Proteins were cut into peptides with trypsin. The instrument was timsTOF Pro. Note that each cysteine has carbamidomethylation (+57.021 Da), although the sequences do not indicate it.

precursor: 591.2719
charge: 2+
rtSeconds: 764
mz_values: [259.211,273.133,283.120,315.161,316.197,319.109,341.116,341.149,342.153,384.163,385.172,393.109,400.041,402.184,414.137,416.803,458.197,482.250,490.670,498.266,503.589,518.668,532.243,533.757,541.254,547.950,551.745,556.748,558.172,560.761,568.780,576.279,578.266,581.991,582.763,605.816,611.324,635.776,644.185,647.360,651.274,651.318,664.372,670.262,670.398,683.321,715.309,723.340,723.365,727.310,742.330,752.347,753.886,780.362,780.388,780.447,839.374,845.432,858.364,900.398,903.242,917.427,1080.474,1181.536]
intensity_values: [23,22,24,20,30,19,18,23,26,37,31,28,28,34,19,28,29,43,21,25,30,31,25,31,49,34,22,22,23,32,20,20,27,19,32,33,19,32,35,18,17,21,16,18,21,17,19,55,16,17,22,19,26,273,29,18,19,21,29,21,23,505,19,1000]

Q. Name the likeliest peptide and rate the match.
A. TYHGFGQTDR (prob. 99%)

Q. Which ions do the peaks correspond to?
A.
576.279 y5
723.340 y6
780.362 y7
917.427 y8
1080.474 y9
402.184 b3
900.398 y8-NH3
532.243 y9-NH3++
384.163 b3-H2O
582.763 precursor-NH3++
1181.536 precursor

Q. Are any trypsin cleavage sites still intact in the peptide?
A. No.

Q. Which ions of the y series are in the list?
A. y5, y6, y7, y8 and y9.

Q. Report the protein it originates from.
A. Bacterial surface antigen (D15) domain-containing protein (BruAb1_0048, Q57FW8), residues 491 to 500.

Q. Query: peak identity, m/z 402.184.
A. Peak m/z 402.184 -> b3: the first 3 residues (TYH), charge 1+.